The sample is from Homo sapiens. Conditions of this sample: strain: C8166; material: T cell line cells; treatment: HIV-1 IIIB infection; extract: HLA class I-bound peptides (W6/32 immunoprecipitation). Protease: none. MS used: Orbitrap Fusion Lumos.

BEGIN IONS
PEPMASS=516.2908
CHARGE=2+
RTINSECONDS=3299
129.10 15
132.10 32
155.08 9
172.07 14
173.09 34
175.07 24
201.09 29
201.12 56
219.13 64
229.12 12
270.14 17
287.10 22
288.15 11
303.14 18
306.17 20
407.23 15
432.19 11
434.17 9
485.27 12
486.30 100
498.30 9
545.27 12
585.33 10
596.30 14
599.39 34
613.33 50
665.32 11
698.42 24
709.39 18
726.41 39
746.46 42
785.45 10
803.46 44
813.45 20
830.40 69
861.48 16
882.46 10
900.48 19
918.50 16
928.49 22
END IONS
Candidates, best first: {"DLKQQISSL": "near certain"}
Theoretical neutral mass: 1030.5659 Da; Bond coverage: 6 of 8; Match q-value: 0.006; Source protein: Centrosomal protein of 83 kDa (CEP83, Q9Y592); Residues: 470-478; Organism: Homo sapiens; Neutral mass: 1030.567 Da; Order not shown by the fragments: D1-L2, K3-Q4
What each peak is: 219.13 [y2] | 201.12 [a2] | 613.33 [b5] | 803.46 [y7] | 726.41 [b6] | 132.10 [y1] | 175.07 [SS internal] | 698.42 [a6] | 306.17 [y3] | 813.45 [b7] | 900.48 [b8] | 709.39 [b6-NH3] | 407.23 [b7++] | 596.30 [b5-NH3] | 229.12 [b2] | 485.27 [b4] | 288.15 [y3-H2O] | 585.33 [a5] | 882.46 [b8-H2O] | 785.45 [y7-H2O] | 498.30 [LKQQ internal]
Likely also present: NGDFLPTRL (2+, m/z 516.78): 172.07 [b2] | 287.10 [b3] | 434.17 [b4] | 486.30 [y4] | 599.39 [y5] | 746.46 [y6] | 861.48 [y7] | 918.50 [y8]